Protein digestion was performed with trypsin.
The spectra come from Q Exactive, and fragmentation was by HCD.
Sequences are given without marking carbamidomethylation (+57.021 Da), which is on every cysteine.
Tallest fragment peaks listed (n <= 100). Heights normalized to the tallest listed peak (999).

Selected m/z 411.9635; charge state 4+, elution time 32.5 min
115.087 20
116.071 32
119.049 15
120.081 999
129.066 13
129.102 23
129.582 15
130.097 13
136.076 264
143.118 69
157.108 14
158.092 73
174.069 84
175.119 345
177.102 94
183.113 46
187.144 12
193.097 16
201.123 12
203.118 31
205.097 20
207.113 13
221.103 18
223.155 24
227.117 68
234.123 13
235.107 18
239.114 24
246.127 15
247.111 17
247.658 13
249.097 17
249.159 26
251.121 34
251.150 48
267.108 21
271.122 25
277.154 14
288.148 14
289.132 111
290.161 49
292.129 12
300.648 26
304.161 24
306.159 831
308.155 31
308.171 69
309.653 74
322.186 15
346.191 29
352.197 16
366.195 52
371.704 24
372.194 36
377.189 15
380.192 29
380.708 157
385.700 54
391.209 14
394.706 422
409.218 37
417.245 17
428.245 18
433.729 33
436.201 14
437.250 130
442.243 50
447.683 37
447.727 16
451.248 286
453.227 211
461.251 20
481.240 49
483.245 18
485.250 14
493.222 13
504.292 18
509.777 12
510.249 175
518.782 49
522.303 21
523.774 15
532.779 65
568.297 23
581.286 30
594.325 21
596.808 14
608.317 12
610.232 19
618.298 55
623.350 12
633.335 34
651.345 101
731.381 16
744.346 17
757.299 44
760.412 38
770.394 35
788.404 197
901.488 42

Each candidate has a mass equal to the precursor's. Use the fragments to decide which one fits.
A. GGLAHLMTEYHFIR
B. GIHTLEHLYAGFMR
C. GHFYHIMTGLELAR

B
Matched fragment ions of the b and y series: 3 for A, 18 for B and 1 for C.

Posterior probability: 0.99
Fragment assignments:
120.081: Imm-F
306.159: y2
394.706: b7(2+)
175.119: y1
451.248: b8(2+)
136.076: Imm-Y
453.227: y3
788.404: b7
510.249: y4
289.132: y2-NH3
651.345: b6
177.102: internal GF-CO
158.092: y1-NH3
308.171: b3
143.118: a2
227.117: y3(2+)
532.779: b9(2+)
385.700: b7-H2O(2+)
442.243: b8-H2O(2+)
290.161: b3-H2O
481.240: internal HTLE
251.150: internal IH
901.488: b8
760.412: a7
409.218: b4
770.394: b7-H2O
633.335: b6-H2O
581.286: y5
380.192: internal LEH
249.159: internal LY-CO
239.114: internal HT
223.155: internal IH-CO
568.297: b10(2+)
267.108: internal EH
522.303: b5
205.097: internal GF
221.103: internal HT-H2O
235.107: internal YA
504.292: b5-H2O
249.097: internal EH-H2O
744.346: y6
352.197: internal IHT
523.774: b9-H2O(2+)
288.148: y2-H2O
485.250: internal HLYA
596.808: b11(2+)
436.201: y3-NH3
277.154: internal LY
391.209: b4-H2O
157.108: y1-H2O
129.066: internal AG
493.222: y4-NH3
207.113: internal YA-CO
292.129: internal YAG
623.350: a6